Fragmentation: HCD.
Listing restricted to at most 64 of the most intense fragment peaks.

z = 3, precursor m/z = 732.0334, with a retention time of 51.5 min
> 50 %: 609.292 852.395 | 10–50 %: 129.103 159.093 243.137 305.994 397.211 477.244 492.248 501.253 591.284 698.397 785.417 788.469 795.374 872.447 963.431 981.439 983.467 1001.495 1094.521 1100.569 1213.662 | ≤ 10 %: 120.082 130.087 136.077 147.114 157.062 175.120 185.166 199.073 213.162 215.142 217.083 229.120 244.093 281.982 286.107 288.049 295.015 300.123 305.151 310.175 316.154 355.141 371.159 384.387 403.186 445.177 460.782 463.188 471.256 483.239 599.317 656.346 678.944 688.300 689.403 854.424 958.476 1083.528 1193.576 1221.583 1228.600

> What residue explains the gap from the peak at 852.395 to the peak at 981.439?
The gap is 129.044, which matches glutamate (E), residue mass 129.043.

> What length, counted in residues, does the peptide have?
A total of 19 residues.

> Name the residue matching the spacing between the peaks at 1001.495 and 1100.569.
Delta = 99.074; match: valine (V) (residue mass 99.068).

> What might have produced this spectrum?
KNIDQVSSEVLEGWPDSYK, 0.99

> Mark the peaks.
129.103 = y1-H2O | 130.087 = y1-NH3 | 136.077 = imm Y | 147.114 = y1 | 159.093 = imm W | 185.166 = internal VL-CO | 199.073 = internal SE-H2O | 213.162 = internal VL | 215.142 = internal LE-CO | 217.083 = internal SE | 229.120 = internal ID | 243.137 = internal LE | 244.093 = internal DQ | 300.123 = internal PDS | 305.151 = y5²⁺ | 310.175 = y2 | 316.154 = internal SEV | 397.211 = y3 | 403.186 = internal VSSE | 463.188 = internal PDSY | 471.256 = b4 | 492.248 = b9-H2O²⁺ | 501.253 = b9²⁺ | 591.284 = y5-H2O | 599.317 = b5 | 609.292 = y5 | 698.397 = b6 | 785.417 = b7 | 795.374 = y6 | 852.395 = y7 | 872.447 = b8 | 963.431 = y8-H2O | 981.439 = y8 | 1001.495 = b9 | 1083.528 = b10-NH3 | 1094.521 = y9 | 1100.569 = b10 | 1193.576 = y10 | 1213.662 = b11

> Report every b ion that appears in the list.
b4, b5, b6, b7, b8, b9, b10 and b11.

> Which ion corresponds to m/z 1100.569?
Peak m/z 1100.569 -> b10: the first 10 residues (KNIDQVSSEV), charge 1+.

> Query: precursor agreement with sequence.
Calculation gives m/z 732.0269, hence an error of +8.8 ppm.

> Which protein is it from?
Toll-like receptor 1 (TLR1, Q15399), residues 537 to 555 (other genes whose proteins hold it: 1).